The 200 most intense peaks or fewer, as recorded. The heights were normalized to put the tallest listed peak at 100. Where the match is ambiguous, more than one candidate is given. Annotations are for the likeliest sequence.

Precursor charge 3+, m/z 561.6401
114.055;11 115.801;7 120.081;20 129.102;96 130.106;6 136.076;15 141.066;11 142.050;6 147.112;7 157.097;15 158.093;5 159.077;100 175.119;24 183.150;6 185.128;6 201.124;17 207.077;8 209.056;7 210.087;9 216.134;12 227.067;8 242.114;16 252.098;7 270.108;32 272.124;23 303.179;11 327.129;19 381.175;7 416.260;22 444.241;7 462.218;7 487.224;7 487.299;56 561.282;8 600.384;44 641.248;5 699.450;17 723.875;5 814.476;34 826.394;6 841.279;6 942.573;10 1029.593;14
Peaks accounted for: 175.119: y1 +R; 303.179: y2 +Q; 416.260: y3 +L; 487.299: y4 +A; 600.384: y5 +L; 699.450: y6 +V; 814.476: y7 +D; 942.573: y8 +K; 142.050: b1 +[Delta:H(2)C(2)]-D; 270.108: b2 +Q; 327.129: b3 +G; 158.093: y1-NH3; 252.098: b2-H2O; 114.055: a1; 242.114: a2; 129.102: internal GV-CO; 157.097: internal GV; 185.128: internal LA; 201.124: internal LS; 216.134: internal SK; 272.124: internal GVD; 130.106: internal GV-CO iso1
ID: [Delta:H(2)C(2)]-DQGVDLSKDVLALQR
Confidence: probable, 90%
Modifications: an acetaldehyde adduct on the N-terminus | Explained intensity: 64% | Bonds covered: 11 of 14 | Taxon: Cupriavidus necator | Residues the ladder does not order: V4-S7

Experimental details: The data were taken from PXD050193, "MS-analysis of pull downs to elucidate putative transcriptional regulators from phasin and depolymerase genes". Biological source: Cupriavidus necator H16. Experimental condition: strain: Re2058/pCB113 (derived from H16); material: promoter pull-down eluate from crude protein extract; medium: mineral salts medium with canola oil and urea; treatment: promoter DNA pull-down. Proteolytic enzyme: trypsin. Tandem mass spectra were obtained on Q Exactive HF. Fragment peaks have been charge-reduced to 1+ wherever their charge could be determined.